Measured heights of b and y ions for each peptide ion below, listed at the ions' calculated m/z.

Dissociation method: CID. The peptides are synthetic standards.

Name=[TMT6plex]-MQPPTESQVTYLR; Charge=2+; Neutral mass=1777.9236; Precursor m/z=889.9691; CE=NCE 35
MZ	Height (%)	Annotation
1290.669	100	y11
489.269	75	b2
361.211	32	b1
866.473	23	y7
1193.616	17	y10
913.465	13	b6
1418.727	11	y12
645.838	8	y11^2+
1096.563	6	y9
651.382	5	y5
995.516	5	y8
1128.556	5	b8
1227.624	5	b9
1604.819	5	b12
552.314	4	y4
784.422	4	b5
1000.497	4	b7
1328.672	4	b10
586.322	3	b3
779.441	3	y6
451.266	2	y3
597.312	2	y10^2+
1491.735	2	b11

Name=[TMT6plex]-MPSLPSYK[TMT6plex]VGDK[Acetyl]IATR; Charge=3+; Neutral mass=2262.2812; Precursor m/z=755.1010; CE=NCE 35
MZ	Height (%)	Annotation
952.046	100	y15^2+
817.455	53	b11^2+
630.393	42	y5
803.462	29	y12^2+
361.211	16	b1
681.896	15	b8^2+
902.508	11	b12^2+
230.648	9	y4^2+
1045.092	9	b15^2+
802.442	8	y7
903.520	8	y14^2+
658.380	7	b4
901.510	7	y8
731.431	6	b9^2+
994.568	6	b14^2+
959.050	4	b13^2+
545.295	3	b3
711.419	3	y10^2+
860.004	3	y13^2+
745.420	2	y6
1605.916	2	y12
460.288	1	y4
759.941	1	b10^2+
842.464	1	b6
1258.768	1	y9

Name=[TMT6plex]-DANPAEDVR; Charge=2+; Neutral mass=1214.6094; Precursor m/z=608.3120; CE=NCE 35
MZ	Height (%)	Annotation
942.437	100	b7
274.187	63	y2
530.277	10	b3
827.410	6	b6
345.197	5	b1
871.427	5	y8
686.347	4	y6
389.214	3	y3
698.367	3	b5
1041.505	3	b8
175.119	2	y1
416.234	2	b2
800.390	1	y7

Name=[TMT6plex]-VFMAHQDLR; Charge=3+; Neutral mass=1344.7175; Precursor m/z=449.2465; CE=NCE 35
MZ	Height (%)	Annotation
529.768	100	b7^2+
288.203	46	y2
531.289	23	y4
678.385	14	b4
408.225	6	b5^2+
472.255	6	b6^2+
334.677	5	y5^2+
607.348	4	b3
403.230	3	y3
668.347	3	y5
175.119	2	y1
476.307	2	b2
586.310	2	b8^2+
435.716	1	y7^2+
815.444	1	b5

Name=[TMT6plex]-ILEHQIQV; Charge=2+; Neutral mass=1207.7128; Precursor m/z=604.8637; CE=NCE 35
MZ	Height (%)	Annotation
546.324	100	b7^2+
482.295	40	b6^2+
425.753	23	b5^2+
963.582	22	b6
850.498	12	b5
722.440	8	b4
359.229	5	y3
246.145	4	y2
585.381	3	b3
487.287	2	y4
624.346	2	y5

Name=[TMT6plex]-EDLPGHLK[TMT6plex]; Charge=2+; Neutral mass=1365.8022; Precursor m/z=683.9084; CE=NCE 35
MZ	Height (%)	Annotation
474.240	100	b2
780.493	73	y5
893.577	54	y6
587.324	52	b3
376.276	33	y1
489.360	33	y2
626.419	27	y3
878.457	17	b6
991.541	13	b7
359.213	9	b1
1008.604	9	y7
741.398	7	b5
390.750	2	y5^2+
439.732	2	b6^2+
447.292	2	y6^2+
504.806	2	y7^2+